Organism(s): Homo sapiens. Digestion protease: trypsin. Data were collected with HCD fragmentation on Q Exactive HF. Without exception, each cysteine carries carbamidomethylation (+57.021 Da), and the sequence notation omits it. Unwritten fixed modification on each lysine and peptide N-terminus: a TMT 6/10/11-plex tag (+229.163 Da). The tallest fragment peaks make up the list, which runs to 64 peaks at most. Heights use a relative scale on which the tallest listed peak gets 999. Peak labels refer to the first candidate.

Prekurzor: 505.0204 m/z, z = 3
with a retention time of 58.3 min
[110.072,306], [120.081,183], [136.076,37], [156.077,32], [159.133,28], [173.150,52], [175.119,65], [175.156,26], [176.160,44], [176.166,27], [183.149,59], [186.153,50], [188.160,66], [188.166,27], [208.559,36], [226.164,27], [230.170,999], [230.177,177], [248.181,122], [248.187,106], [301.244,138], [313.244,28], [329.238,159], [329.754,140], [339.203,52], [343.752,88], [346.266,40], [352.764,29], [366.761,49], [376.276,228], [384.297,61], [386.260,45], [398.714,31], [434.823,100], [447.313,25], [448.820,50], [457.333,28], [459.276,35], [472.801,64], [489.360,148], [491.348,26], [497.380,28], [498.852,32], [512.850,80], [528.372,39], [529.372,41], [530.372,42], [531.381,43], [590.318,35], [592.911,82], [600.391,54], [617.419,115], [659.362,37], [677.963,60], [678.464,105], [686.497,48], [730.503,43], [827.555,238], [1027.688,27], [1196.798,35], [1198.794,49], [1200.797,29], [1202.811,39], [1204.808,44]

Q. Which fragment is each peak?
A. 230.17 (intact tag), 301.24 (a(1)+), 329.24 (b(1)+), 339.20 (int. PIQ), 343.75 (b(2)++), 376.28 (y(1)+), 448.82 (b(4)++), 489.36 (y(2)+), 512.85 (b(5)++), 592.91 (y(6)++), 600.39 (y(3)-NH3+), 617.42 (y(3)+), 686.50 (b(2)+), 730.50 (y(4)+), 827.56 (y(5)+)

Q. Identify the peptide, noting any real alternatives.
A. VKPIQLK
Confidence in the match: 99%
Other contenders: nothing close

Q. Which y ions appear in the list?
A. y1, y2, y3, y4, y5 and y6.

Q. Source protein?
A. DDB1- and CUL4-associated factor 5 (DCAF5, Q96JK2), residues 91 to 97.

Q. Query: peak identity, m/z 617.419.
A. Peak at m/z 617.419, assigned y(3)+: the last 3 residues (QLK), charge 1+.

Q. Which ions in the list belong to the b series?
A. b1, b2, b4 and b5.